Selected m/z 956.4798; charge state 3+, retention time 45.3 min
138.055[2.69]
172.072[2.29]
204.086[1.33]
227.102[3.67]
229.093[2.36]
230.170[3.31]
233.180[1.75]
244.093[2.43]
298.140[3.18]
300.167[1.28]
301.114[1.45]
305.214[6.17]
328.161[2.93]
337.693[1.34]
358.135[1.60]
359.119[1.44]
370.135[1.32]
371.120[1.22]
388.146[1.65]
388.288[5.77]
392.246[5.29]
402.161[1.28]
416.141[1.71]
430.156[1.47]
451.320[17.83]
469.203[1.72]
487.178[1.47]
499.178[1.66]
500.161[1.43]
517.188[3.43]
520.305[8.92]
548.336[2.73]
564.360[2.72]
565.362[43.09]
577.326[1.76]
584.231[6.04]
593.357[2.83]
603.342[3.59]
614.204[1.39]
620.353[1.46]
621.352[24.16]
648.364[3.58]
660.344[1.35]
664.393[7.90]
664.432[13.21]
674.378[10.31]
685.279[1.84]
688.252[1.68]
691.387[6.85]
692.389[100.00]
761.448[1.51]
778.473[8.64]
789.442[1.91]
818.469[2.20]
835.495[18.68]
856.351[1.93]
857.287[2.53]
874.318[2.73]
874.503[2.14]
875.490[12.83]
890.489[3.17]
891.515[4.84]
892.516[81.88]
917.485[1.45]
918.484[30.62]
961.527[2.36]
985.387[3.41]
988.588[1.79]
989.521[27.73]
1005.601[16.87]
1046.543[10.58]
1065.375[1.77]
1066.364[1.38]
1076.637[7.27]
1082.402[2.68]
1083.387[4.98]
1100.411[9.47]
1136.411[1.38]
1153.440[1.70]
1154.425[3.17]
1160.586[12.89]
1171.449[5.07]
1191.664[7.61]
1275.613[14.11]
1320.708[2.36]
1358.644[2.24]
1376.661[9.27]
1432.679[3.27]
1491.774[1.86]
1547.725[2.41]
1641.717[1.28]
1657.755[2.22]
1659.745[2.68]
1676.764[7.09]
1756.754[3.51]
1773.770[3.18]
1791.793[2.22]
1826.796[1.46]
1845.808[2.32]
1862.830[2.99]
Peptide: [TMTpro]-SQTAPEAGNDTGNEDAIGGNVNK[TMTpro] [almost certain]
Elemental formula: C105[13C]14H193N31[15N]4O46
Precursor mass error: -0.5 ppm
Matched intensity: 83%
Bonds covered: 21 of 22
From protein: RCG50473 (rCG_50473, A6JZ05)
Protein's organism: Rattus norvegicus
Neutral mass: 2866.418 Da
Residues the ladder does not order: G12-N13
Labelled peaks:
internal GN 172.072
internal PE 227.102
internal GGN 229.093
internal NE 244.093
internal APE 298.140
internal GNE 301.114
cleaved tag 305.214
internal NVN 328.161
internal AGND 358.135
internal NED 359.119
internal GNDT 388.146
b1 392.246
internal TGNE 402.161
internal GNED 416.141
internal NEDA 430.156
y1 451.320
internal PEAGN 469.203
b2 520.305
y2-NH3 548.336
y2 565.362
internal PEAGND 584.231
a3 593.357
b3-H2O 603.342
b3 621.352
a4 664.393
y3 664.432
b4-H2O 674.378
b4 692.389
y4-NH3 761.448
y4 778.473
b5 789.442
y5-NH3 818.469
y5 835.495
y6-NH3 875.490
a6 890.489
y6 892.516
b6 918.484
a7 961.527
b7 989.521
y7 1005.601
b8 1046.543
y8 1076.637
b9 1160.586
y9 1191.664
b10 1275.613
y10 1320.708
b11-H2O 1358.644
b11 1376.661
y12 1491.774
b13 1547.725
b14-NH3 1659.745
b14 1676.764
b15-H2O 1773.770
b15 1791.793
b16-NH3 1845.808
b16 1862.830

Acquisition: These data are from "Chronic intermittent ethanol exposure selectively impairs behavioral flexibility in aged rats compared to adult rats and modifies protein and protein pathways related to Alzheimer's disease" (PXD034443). Organism(s): Rattus norvegicus. The sample: material: hippocampus; time: aged (70 weeks old at start); tmt mix: ethanol gavage and water gavage rats; fraction: 11. Digestion protease: trypsin. Instrument for these spectra: Q Exactive HF.